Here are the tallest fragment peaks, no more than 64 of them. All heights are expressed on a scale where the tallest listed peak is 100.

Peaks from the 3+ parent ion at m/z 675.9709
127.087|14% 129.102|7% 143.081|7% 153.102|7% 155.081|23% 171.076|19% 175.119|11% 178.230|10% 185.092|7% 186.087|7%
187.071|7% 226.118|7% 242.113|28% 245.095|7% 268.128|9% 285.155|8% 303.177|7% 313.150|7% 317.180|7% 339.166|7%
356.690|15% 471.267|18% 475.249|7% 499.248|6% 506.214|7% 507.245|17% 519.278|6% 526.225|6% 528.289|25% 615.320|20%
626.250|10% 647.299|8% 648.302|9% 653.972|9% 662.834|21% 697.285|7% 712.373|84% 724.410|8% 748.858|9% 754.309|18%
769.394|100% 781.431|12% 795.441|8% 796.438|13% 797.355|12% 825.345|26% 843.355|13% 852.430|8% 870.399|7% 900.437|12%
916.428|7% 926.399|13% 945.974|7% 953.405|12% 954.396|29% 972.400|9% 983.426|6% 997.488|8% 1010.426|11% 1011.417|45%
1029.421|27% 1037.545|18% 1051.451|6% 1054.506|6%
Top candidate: Q(deam)GDRGEAGAQ(deam)GPMGPSGPAGAR (98%)
Molecular formula: C80H128N28O32S | Calculated monoisotopic mass: 2024.8970 Da | Precursor error: -3.0 ppm | Backbone bonds with an ion: 12 of 21 | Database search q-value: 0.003 | Precursor neutral mass: 2024.891 Da | Order not shown by the fragments: Q1-G2, D3-A9, P18-A19, G20-A21
Fragment ions: y1 at 175.119 | y3 at 303.177 | y5 at 471.267 | y6 at 528.289 | y7 at 615.320 | y8 at 712.373 | y8²⁺ at 356.690 | y9 at 769.394 | y10 at 900.437 | y11 at 997.488 | y11²⁺ at 499.248 | y12 at 1054.506 | b2 at 187.071 | b9 at 843.355 | b10 at 972.400 | b11 at 1029.421 | b21²⁺ at 926.399 | y15-H2O²⁺ at 647.299 | b6-H2O at 626.250 | b7-H2O at 697.285 | b8-H2O at 754.309 | b9-H2O at 825.345 | b10-H2O at 954.396 | b11-H2O at 1011.417 | b11-H2O²⁺ at 506.214 | GP-CO internal at 127.087 | GP internal at 155.081 | PS internal at 185.092 | GPA internal at 226.118 | GPS internal at 242.113 | SGPA internal at 313.150 | PSGP internal at 339.166

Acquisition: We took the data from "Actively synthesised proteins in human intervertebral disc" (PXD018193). The sample comes from Homo sapiens. The sample: material: annulus fibrosus; treatment: ex vivo explant culture with heavy arginine and lysine in hypoxia (1% oxygen); time: 7 days; medium: arginine- and lysine-free alpha-MEM with 10% dialysed FBS, Arg6 and Lys4. The peptides result from digestion with trypsin. For these measurements the instrument was Orbitrap Fusion Lumos and fragmentation was done by HCD.